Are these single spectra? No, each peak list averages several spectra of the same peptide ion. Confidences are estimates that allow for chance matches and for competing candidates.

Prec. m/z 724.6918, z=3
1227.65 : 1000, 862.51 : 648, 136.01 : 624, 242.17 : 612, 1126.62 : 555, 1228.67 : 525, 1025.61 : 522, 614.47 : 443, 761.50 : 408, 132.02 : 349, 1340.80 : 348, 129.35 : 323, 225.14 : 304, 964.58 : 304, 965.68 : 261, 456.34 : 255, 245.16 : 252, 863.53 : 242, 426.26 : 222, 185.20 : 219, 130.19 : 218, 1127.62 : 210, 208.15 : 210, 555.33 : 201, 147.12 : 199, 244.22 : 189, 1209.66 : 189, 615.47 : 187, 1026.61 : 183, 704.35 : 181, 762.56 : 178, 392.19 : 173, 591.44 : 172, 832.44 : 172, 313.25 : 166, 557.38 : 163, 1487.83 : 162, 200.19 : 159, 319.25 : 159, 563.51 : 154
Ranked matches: {"LQAGADEFITTYTFGTHTAK": "99%"}
Molecular formula: C98H146N24O32 | Theoretical neutral mass: 2171.0535 Da | Bond coverage: 13 of 19
Fragment assignments: 136.01 = imm Y, 147.12 = y1, 200.19 = y2-H2O, 242.17 = b2, 313.25 = b3, 319.25 = y3, 456.34 = y4, 557.38 = y5, 614.47 = y6 or y11++, 761.50 = y7, 762.56 = y7 isotope, 832.44 = b8, 862.51 = y8, 863.53 = y8 isotope, 1025.61 = y9, 1026.61 = y9 isotope, 1126.62 = y10, 1127.62 = y10 isotope, 1209.66 = y11-H2O, 1227.65 = y11, 1228.67 = y11 isotope, 1340.80 = y12, 1487.83 = y13

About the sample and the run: Sampled organism(s): Zea mays. Fragmentation technique: HCD. Fragment m/z values are accurate only to about 0.5.